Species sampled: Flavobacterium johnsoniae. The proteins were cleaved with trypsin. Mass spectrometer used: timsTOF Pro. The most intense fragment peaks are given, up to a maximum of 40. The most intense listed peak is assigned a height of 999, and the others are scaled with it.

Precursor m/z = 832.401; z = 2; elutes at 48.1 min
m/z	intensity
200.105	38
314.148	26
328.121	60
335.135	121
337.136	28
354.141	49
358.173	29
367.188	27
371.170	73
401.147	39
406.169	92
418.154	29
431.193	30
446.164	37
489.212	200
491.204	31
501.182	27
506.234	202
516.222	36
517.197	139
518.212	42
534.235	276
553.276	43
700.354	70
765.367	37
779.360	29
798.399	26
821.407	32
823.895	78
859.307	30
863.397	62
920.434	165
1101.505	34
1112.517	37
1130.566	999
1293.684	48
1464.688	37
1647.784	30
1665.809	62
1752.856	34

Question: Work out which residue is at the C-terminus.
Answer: It is lysine (K).

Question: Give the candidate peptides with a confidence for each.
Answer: AQNGYPLGYFWGYK
Assignment confidence: 99%

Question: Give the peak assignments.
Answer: 200.105 b2, 314.148 b3, 335.135 internal NGY, 354.141 b4-NH3, 371.170 b4, 516.222 b5-H2O, 517.197 b5-NH3, 534.235 b5, 553.276 y4, 700.354 y5, 823.895 prec-NH3^2+, 863.397 y6, 920.434 y7, 1130.566 y9, 1464.688 y12

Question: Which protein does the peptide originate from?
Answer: SusC/RagA family TonB-linked outer membrane protein (BKM63_05075, A0A1J7CPY2), residues 810 to 823; the same sequence is also encoded elsewhere (other genes: 1).

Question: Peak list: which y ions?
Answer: y4, y5, y6, y7, y9 and y12.

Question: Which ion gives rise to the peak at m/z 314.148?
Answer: That's b3 at m/z 314.148, in other words the first 3 residues (AQN), charge 1+.